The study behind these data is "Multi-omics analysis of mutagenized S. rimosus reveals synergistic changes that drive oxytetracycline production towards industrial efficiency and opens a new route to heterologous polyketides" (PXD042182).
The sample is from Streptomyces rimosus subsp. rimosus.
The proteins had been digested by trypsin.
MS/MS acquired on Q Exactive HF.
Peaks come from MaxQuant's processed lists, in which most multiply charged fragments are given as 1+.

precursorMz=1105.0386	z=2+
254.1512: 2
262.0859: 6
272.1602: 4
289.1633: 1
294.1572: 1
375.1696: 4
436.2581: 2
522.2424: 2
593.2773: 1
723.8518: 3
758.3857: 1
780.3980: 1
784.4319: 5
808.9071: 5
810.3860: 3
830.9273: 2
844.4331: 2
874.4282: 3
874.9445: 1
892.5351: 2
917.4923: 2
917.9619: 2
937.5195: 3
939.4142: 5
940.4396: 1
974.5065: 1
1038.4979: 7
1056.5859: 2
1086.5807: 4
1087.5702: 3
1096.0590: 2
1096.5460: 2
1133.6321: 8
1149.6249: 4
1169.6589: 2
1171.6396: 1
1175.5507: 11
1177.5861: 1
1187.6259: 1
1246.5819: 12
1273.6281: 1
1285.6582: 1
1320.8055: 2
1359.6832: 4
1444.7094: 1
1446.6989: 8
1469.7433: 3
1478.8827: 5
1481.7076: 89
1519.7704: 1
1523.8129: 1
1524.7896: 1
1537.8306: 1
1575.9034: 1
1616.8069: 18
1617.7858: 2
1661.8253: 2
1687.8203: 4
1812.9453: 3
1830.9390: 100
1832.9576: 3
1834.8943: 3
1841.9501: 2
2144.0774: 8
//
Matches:
* NM[+15.9949]IFAPSFNDSGKPAAQLER (0.90)
Mods: oxidation on M2
Theoretical neutral mass: 2208.0634 Da
Mass error: -0.3 ppm
Bonds covered: 8 of 19
Protein: V8-like Glu-specific endopeptidase (SRIMR7_10225, A0ABY3YWU0)
Taxon: Streptomyces rimosus
Measured neutral mass: 2208.063 Da
Order taken from the database: N1-M2, S7-F8, N9-D10, S11-K13, P14-R20
Ions assigned:
1616.8069,y(15)
262.0859,b(2)
808.9071,y(15)^2+
784.4319,y(7)
1687.8203,y(16)
375.1696,b(3)
1834.8943,y(17)
917.9619,y(17)^2+
1056.5859,y(10)
844.4331,y(16)^2+
1096.5460,prec-17^2+
522.2424,b(4)
1519.7704,y(14)
974.5065,y(18)^2+
1285.6582,y(12)
593.2773,b(5)